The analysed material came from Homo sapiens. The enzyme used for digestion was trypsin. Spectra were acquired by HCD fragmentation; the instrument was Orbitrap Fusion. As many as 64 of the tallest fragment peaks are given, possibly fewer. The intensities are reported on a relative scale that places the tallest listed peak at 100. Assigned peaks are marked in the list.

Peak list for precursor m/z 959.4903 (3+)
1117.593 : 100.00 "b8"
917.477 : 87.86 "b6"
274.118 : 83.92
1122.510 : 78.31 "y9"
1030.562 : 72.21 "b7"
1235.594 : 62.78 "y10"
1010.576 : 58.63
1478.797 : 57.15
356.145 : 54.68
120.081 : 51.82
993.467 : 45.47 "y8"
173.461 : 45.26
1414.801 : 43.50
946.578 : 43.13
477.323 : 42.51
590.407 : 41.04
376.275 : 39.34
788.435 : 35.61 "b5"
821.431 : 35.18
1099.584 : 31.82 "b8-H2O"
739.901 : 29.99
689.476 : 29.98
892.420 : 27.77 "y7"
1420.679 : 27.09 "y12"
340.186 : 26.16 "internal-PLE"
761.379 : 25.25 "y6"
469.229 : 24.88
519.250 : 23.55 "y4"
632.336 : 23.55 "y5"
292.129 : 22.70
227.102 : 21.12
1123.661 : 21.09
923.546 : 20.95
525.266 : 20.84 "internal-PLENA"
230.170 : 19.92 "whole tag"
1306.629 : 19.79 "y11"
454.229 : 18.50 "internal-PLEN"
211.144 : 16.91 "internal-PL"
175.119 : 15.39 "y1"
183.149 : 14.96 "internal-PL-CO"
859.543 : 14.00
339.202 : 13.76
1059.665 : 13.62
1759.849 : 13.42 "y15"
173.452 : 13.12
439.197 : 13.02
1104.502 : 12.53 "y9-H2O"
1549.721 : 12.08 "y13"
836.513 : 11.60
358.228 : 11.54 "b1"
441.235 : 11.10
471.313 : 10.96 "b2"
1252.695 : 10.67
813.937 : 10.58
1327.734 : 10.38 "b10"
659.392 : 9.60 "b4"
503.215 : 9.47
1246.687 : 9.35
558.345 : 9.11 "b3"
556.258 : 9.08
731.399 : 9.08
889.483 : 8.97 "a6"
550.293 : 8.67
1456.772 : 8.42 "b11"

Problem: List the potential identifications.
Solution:
#1 [+229.1629]-QISTEEISPLENAIETMELTNER 99%

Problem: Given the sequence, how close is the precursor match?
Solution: m/z calculated: 959.4847. Resulting error: +5.8 ppm.

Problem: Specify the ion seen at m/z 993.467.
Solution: The peak at m/z 993.467 is assigned to y8, which represents the last 8 residues (TMELTNER), charge 1+.

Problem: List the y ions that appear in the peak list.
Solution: y1, y4, y5, y6, y7, y8, y9, y10, y11, y12, y13 and y15.

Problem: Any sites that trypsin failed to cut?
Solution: The peptide contains none.